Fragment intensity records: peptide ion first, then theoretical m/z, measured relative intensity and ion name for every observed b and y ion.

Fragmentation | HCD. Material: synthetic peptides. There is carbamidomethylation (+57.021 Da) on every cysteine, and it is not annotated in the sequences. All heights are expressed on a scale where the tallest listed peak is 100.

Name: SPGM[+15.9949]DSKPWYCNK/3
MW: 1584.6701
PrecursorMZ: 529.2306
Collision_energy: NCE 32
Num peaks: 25
147.113 14 y1
185.092 32 b2
242.114 11 b3
261.156 15 y2
389.149 6 b4
421.186 27 y3
434.195 73 y6^2
498.242 6 y7^2
504.176 13 b5
541.758 21 y8^2
583.253 1 b10^2
584.250 45 y4
591.208 3 b6
599.271 23 y9^2
672.789 16 y10^2
701.300 74 y11^2
719.303 5 b7
720.290 2 b12^2
749.826 12 y12^2
770.329 26 y5
816.356 1 b8
867.382 100 y6
995.477 5 y7
1082.509 5 y8
1197.536 6 y9

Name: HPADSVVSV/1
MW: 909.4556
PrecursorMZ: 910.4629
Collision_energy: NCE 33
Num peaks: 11
118.086 1 y1
205.118 2 y2
235.119 100 b2
304.187 1 y3
306.156 8 b3
421.183 13 b4
508.215 10 b5
607.283 16 b6
706.352 14 b7
773.404 8 y8
793.384 18 b8

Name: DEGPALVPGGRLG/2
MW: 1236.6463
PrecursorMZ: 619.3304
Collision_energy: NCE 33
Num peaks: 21
189.123 1 y2
245.077 5 b2
278.664 1 y6^2
302.098 3 b3
328.198 1 y7^2
345.224 1 y3
399.151 1 b4
402.246 1 y4
459.267 2 y5
468.785 3 y10^2
470.188 4 b5
497.296 1 y11^2
556.320 100 y6
583.272 6 b6
655.389 27 y7
682.341 3 b7
768.473 9 y8
839.510 3 y9
936.562 2 y10
993.584 2 y11
1049.537 1 b11

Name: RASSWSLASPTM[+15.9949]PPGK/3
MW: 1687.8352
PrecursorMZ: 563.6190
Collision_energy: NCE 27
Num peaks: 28
147.113 17 y1
204.134 2 y2
294.648 4 b5^2
301.187 4 y3
338.164 6 b6^2
372.191 61 y7^2
394.706 15 b7^2
398.240 40 y4
402.210 4 b4
415.707 31 y8^2
430.225 25 b8^2
451.226 2 y9^2
473.741 13 b9^2
545.275 8 y5
588.289 13 b5
644.324 2 y12^2
646.309 14 b12^2
646.323 14 y6
675.321 75 b6
731.356 2 y14^2
743.376 100 y7
771.872 3 b15^2
788.405 80 b7
830.408 68 y8
859.442 43 b8
901.445 35 y9
946.474 16 b9
1014.529 3 y10

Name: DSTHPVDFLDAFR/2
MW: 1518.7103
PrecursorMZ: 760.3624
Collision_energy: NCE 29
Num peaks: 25
175.119 3 y1
203.066 1 b2
322.187 1 y2
393.224 13 y3
441.173 21 b4
508.251 2 y4
538.226 1 b5
540.280 4 y9^2
608.809 12 y10^2
621.336 2 y5
637.294 2 b6
659.333 2 y11^2
702.849 5 y12^2
752.321 3 b7
768.404 11 y6
883.431 7 y7
899.389 1 b8
982.499 6 y8
1012.473 1 b9
1079.552 100 y9
1127.500 4 b10
1198.537 1 b11
1216.611 2 y10
1317.659 1 y11
1345.606 1 b12

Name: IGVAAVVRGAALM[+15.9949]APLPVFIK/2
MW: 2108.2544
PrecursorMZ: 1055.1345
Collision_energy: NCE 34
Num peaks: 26
147.113 22 y1
171.113 5 b2
260.197 22 y2
270.181 7 b3
341.218 7 b4
407.265 66 y3
412.255 11 b5
483.298 9 b11^2
506.334 5 y4
511.324 13 b6
539.840 14 b12^2
603.386 100 y5
613.358 31 b13^2
648.876 23 b14^2
753.945 11 b16^2
766.493 14 b8
813.523 23 y7
884.560 10 y8
894.552 15 b10
965.589 18 b11
1078.673 25 b12
1225.708 18 b13
1296.746 53 b14
1506.882 62 b16
1703.004 14 b18
1850.072 6 b19

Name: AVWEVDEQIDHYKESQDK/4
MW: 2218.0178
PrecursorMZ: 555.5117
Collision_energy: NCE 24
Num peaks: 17
147.113 5 y1
171.113 23 b2
357.192 2 b3
486.235 4 b4
507.239 1 y12^3
517.749 3 y8^2
545.581 4 y13^3
575.262 7 y9^2
578.604 15 y14^3
621.618 6 y15^3
631.804 6 y10^2
683.645 100 y16^3
695.833 6 y11^2
760.355 5 y12^2
817.868 15 y13^2
867.402 31 y14^2
931.924 10 y15^2

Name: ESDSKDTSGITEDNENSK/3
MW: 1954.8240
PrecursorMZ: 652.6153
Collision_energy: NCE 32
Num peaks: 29
147.113 6 y1
217.082 30 b2
234.145 10 y2
332.109 6 b3
348.188 20 y3
418.175 2 y7^2
419.141 3 b4
454.186 2 b9^2
468.699 21 y8^2
477.230 9 y4
525.241 3 y9^2
547.236 6 b5
561.251 13 b11^2
591.273 28 y5
662.263 7 b6
706.300 75 y6
763.310 7 b7
769.352 3 y14^2
812.868 5 y15^2
835.343 59 y7
850.342 5 b8
870.382 14 y16^2
907.364 58 b9
936.391 100 y8
1020.448 17 b10
1049.475 3 y9
1106.496 4 y10
1121.496 3 b11
1193.528 2 y11

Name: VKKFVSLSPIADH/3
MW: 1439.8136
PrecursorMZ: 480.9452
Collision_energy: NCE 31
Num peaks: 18
156.077 62 y1
228.171 5 b2
271.104 23 y2
276.642 93 y5^2
320.158 20 y6^2
342.141 44 y3
445.279 6 b8^2
455.225 30 y4
503.334 5 b4
552.278 100 y5
602.402 4 b5
607.332 5 y11^2
639.310 34 y6
671.380 3 y12^2
689.434 9 b6
802.519 7 b7
889.551 5 b8
1085.563 4 y10

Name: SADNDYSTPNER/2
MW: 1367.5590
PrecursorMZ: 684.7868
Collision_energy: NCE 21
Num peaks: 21
159.076 14 b2
175.119 5 y1
274.103 14 b3
304.162 3 y2
388.146 11 b4
418.204 2 y3
503.173 26 b5
515.257 100 y4
548.239 4 y9^2
605.752 19 y10^2
616.305 46 y5
641.271 3 y11^2
666.237 18 b6
703.337 90 y6
753.269 11 b7
854.316 16 b8
866.400 46 y7
981.427 22 y8
1095.470 13 y9
1194.455 4 b11
1210.497 11 y10

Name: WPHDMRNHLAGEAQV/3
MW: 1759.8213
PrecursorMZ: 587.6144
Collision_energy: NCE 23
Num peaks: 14
118.086 24 y1
246.145 6 y2
284.139 5 b2
317.182 3 y3
536.225 8 b4
594.280 8 b9^2
629.799 12 b10^2
658.309 2 b11^2
722.831 40 b12^2
739.352 6 y13^2
758.349 100 b13^2
787.878 8 y14^2
822.378 90 b14^2
823.367 41 b6

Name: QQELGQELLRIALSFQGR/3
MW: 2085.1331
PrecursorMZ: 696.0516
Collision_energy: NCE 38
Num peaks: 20
175.119 11 y1
232.140 3 y2
257.124 5 b2
360.199 3 y3
386.167 2 b3
507.267 5 y4
524.307 7 y9^2
580.849 6 y10^2
594.299 16 y5
637.391 20 y11^2
690.386 44 b12^2
701.912 17 y12^2
707.383 14 y6
765.941 16 y13^2
778.421 18 y7
794.452 100 y14^2
850.994 46 y15^2
891.505 16 y8
915.515 54 y16^2
979.545 6 y17^2